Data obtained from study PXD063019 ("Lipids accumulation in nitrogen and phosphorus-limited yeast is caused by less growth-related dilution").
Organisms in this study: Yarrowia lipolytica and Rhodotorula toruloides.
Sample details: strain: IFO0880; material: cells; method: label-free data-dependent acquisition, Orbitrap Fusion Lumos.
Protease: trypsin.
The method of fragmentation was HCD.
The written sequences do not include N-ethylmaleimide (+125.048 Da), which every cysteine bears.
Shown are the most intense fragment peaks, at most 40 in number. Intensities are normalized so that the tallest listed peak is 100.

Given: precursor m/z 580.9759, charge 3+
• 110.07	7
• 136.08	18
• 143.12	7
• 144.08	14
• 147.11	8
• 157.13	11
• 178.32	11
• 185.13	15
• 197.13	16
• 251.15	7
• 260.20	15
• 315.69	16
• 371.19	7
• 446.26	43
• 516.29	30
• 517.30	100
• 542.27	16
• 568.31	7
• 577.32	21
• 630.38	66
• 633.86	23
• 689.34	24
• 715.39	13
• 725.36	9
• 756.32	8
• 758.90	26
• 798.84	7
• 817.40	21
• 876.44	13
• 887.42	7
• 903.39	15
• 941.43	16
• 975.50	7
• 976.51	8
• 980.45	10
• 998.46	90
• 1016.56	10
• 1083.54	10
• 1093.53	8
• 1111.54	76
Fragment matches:
- 110.07: H immonium
- 136.08: Y immonium
- 147.11: y1+
- 157.13: LA-CO internal
- 185.13: LA internal
- 197.13: a2+
- 251.15: LH internal
- 260.20: y2+
- 315.69: y6++
- 371.19: LAGE internal
- 446.26: y4+
- 517.30: y5+
- 568.31: y11-H2O++
- 577.32: y11++
- 630.38: y6+
- 633.86: y12++
- 715.39: y13++
- 725.36: b6+
- 758.90: y14++
- 941.43: b8+
- 980.45: b9-H2O+
- 998.46: b9+
- 1016.56: y10+
- 1093.53: b10-H2O+
- 1111.54: b10+
Possible sequences:
- (pyro)-ELSYLHSEGILAGELK, probability 70%
Neutral mass: 1739.906 Da